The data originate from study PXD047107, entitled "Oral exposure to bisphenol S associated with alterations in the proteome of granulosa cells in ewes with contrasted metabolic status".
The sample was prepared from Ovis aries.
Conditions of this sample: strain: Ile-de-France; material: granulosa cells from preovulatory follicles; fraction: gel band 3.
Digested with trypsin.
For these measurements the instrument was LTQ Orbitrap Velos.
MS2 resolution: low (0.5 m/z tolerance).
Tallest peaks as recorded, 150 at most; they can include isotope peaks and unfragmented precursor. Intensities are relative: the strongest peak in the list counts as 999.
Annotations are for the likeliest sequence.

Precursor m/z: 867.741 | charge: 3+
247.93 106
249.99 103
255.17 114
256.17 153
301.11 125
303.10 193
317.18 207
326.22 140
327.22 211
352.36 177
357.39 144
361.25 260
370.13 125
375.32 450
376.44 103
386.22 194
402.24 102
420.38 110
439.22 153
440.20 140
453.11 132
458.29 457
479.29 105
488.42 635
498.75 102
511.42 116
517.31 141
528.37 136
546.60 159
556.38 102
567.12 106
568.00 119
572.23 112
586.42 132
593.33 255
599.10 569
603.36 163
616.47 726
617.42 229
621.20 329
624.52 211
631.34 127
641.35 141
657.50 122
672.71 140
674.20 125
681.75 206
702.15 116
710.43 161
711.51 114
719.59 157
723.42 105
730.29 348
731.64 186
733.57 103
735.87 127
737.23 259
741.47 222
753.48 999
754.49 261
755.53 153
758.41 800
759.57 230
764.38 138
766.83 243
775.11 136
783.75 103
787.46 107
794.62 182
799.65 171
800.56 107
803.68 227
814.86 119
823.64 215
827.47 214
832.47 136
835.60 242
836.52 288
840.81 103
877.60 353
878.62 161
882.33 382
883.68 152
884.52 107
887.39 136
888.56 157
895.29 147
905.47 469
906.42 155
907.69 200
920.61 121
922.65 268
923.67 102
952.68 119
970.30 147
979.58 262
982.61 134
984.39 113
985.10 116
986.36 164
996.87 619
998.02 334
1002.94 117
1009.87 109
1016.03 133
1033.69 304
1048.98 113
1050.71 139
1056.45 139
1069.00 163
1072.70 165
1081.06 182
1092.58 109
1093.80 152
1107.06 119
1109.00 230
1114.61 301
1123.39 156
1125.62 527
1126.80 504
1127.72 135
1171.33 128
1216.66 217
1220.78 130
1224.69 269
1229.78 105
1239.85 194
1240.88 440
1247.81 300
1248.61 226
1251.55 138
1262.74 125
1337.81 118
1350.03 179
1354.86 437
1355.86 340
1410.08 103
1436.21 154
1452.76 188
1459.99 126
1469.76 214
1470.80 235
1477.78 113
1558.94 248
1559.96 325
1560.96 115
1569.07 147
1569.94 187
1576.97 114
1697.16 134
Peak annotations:
375.32: y3
488.42: y4
616.47: y5
753.48: y6
1125.62: y9
1354.86: y11
1469.76: y12
922.65: y15 2+
1072.70: y17 2+
458.29: b4
758.41: b6
905.47: b7
1033.69: b8
517.31: b8 2+
1247.81: b10
624.52: b10 2+
803.68: b13 2+
979.58: y8-NH3
326.22: b3-NH3
603.36: b5-H2O
621.20: y10 2+ or b5
376.44: y3 isotope
617.42: y5 isotope
754.49: y6 isotope
759.57: b6 isotope
906.42: b7 isotope
1355.86: y11 isotope
1470.80: y12 isotope
Suggested sequence: ADRDYHFKVDNDENEHQLSLR
Conf.: 0.99
Modified residues: none; Calculated monoisotopic mass: 2600.2004 Da; Share of listed intensity explained: 32%; Bonds covered: 12 of 20; Precursor neutral mass: 2600.201 Da